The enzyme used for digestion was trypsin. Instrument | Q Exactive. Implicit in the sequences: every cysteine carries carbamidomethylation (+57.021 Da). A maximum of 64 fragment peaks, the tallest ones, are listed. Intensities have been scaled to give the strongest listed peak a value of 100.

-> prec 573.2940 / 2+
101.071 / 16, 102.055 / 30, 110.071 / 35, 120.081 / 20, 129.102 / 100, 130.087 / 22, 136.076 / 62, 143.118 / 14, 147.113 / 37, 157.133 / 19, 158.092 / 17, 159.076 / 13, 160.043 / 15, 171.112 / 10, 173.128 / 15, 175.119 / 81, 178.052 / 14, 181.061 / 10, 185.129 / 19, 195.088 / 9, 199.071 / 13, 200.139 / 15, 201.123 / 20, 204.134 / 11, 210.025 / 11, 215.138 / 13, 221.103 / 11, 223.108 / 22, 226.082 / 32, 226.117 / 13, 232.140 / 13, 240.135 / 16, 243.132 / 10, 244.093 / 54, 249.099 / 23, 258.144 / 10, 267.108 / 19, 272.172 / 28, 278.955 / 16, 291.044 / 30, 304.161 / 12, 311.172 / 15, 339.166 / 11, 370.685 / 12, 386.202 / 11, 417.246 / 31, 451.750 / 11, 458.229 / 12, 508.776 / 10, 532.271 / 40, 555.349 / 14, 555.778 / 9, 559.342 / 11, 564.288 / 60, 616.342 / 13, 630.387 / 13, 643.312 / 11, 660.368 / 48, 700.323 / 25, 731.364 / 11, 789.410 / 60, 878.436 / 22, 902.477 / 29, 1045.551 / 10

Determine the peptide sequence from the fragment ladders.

In neutral form, the 2+ precursor at m/z 573.2940 has a mass of 1144.573 Da.

y series, read from the C-terminus, starting from water plus a proton (19.018):
y1 175.119: +156.101 = R
y2 304.161: +129.042 = E
y3 417.246: +113.085 = L/I
y4 532.271: +115.025 = D
y5 660.368: +128.097 = K
y6 789.410: +129.042 = E
The whole peptide (MH+) lies 356.17 above the last y ion, matching an unassigned stretch

From these steps alone: <356.17>EKDLER. Mass does not tell L from I, so L stands for either.

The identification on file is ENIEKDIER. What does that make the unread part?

Gap 356.17 -> ENI (356.170)
The whole peptide comes to 1144.572 Da, against 1144.573 measured.

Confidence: 99%
Assigned peaks: 102.06 a1, 158.09 y1-NH3, 175.12 y1, 226.08 b2-H2O, 244.09 b2, 304.16 y2, 339.17 b3-H2O, 386.20 y6-H2O++, 417.25 y3, 451.75 y7++, 508.78 y8++, 532.27 y4, 564.29 parent-H2O++, 660.37 y5, 789.41 y6